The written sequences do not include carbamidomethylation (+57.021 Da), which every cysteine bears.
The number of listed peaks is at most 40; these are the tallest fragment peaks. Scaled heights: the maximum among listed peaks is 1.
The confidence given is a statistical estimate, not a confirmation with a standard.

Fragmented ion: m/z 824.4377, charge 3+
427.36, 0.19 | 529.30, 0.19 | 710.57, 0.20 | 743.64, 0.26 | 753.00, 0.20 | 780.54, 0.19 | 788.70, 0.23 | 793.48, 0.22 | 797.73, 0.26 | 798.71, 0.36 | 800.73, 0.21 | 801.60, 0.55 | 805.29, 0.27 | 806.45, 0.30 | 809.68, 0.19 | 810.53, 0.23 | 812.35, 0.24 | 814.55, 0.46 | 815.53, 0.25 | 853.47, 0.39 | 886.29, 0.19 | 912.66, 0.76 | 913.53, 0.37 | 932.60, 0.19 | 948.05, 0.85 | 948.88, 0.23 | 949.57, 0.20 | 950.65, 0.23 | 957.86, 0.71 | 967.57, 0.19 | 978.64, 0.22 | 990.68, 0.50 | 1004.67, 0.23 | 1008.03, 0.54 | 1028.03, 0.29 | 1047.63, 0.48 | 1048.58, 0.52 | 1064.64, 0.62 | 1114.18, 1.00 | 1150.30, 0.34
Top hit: IMVLDQGEVKEFDNPQVLLQR
Estimated confidence: firm
Alternatives: -
Formula: C109H179N29O34S
Explained intensity: 30%
Protein: ABC-type glutathione-S-conjugate transporter (A0A8W8NMJ2)
Position in protein: 1504-1524
Organism: Magallana gigas
Neutral mass: 2470.291 Da
Order not fixed by the main ion series: I1-M2, Q6-E8, V9-D13, P15-V17, L18-R21
Identified fragments: 427.36 = y_7++ | 529.30 = y_4 | 753.00 = b_13++ | 793.48 = y_13++ | 853.47 = y_7 | 886.29 = b_8 or y_15++ | 949.57 = y_8-H2O | 950.65 = y_16++ | 967.57 = y_8 | 1008.03 = y_17++ | 1064.64 = y_18++ | 1114.18 = y_19++

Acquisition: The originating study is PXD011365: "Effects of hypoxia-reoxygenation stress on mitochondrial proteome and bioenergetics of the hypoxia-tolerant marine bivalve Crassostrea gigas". The sample analysed here came from Magallana gigas. Recorded for this sample: material: gill mitochondria; extract: phosphoprotein-enriched mitochondrial proteins. Proteins were digested with trypsin. Fragmentation mode: CID. Fragment tolerance: 0.5 m/z.